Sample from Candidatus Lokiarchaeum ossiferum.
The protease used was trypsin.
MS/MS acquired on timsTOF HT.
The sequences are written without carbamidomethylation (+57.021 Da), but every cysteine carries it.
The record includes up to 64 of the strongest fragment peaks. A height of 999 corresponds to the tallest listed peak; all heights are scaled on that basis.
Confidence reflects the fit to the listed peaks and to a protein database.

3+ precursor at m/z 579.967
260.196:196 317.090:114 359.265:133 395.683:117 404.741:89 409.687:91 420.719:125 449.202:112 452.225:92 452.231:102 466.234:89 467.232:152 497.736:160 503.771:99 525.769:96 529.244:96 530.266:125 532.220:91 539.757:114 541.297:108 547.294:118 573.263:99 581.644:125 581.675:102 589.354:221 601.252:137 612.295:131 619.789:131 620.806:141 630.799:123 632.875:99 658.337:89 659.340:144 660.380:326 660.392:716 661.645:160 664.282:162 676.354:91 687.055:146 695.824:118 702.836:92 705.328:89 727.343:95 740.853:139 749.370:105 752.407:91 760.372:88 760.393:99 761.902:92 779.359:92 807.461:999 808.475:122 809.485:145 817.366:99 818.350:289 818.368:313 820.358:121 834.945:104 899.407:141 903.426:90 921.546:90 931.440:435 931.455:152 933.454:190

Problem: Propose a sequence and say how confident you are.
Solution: AFRPGECLFATEVLK
Assignment confidence: secure

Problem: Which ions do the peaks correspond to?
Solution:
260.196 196 y2
317.090 114 none
359.265 133 y3
395.683 117 none
404.741 89 none
409.687 91 b7^2
420.719 125 none
449.202 112 FATE internal
452.225 92 none
452.231 102 none
466.234 89 b8^2
467.232 152 none
497.736 160 none
503.771 99 none
525.769 96 none
529.244 96 none
530.266 125 none
532.220 91 none
539.757 114 b9^2
541.297 108 none
547.294 118 none
573.263 99 none
581.644 125 none
581.675 102 none
589.354 221 y5
601.252 137 none
612.295 131 none
619.789 131 none
620.806 141 none
630.799 123 none
632.875 99 none
658.337 89 b6
659.340 144 none
660.380 326 none
660.392 716 y6
661.645 160 none
664.282 162 none
676.354 91 none
687.055 146 none
695.824 118 none
702.836 92 none
705.328 89 none
727.343 95 none
740.853 139 none
749.370 105 none
752.407 91 none
760.372 88 none
760.393 99 y13^2
761.902 92 none
779.359 92 none
807.461 999 y7
808.475 122 none
809.485 145 none
817.366 99 none
818.350 289 none
818.368 313 b7
820.358 121 none
834.945 104 none
899.407 141 none
903.426 90 none
921.546 90 none
931.440 435 b8
931.455 152 none
933.454 190 none